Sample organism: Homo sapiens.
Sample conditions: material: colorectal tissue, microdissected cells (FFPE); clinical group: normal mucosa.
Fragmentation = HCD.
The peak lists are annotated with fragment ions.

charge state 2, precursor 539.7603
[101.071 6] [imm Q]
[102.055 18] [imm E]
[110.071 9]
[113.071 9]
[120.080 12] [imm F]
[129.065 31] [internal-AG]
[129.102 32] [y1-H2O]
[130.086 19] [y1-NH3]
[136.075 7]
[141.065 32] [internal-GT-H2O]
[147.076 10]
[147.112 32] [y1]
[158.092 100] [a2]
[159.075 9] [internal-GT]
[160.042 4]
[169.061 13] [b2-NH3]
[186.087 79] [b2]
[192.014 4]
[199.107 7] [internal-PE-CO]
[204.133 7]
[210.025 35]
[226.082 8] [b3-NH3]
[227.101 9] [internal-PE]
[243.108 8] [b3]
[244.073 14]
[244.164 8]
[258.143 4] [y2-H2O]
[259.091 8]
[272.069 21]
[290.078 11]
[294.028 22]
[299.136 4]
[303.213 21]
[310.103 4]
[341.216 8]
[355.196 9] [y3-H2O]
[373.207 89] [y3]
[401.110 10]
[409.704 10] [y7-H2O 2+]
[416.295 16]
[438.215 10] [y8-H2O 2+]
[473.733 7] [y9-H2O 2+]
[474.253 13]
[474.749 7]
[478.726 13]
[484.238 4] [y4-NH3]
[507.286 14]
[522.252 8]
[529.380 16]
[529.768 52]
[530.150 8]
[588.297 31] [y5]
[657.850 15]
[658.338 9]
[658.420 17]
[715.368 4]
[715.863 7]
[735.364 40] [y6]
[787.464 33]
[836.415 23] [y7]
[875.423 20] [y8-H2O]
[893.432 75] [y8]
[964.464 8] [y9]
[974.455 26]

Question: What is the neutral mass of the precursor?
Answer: 1077.506 Da, i.e. (m/z − 1.00728) × 2.

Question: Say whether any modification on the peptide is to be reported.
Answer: Negative.

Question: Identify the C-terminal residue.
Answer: That is lysine (K).

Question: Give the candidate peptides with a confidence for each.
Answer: NAGTFSQPEK, probability 99%

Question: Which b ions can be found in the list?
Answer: b2 and b3.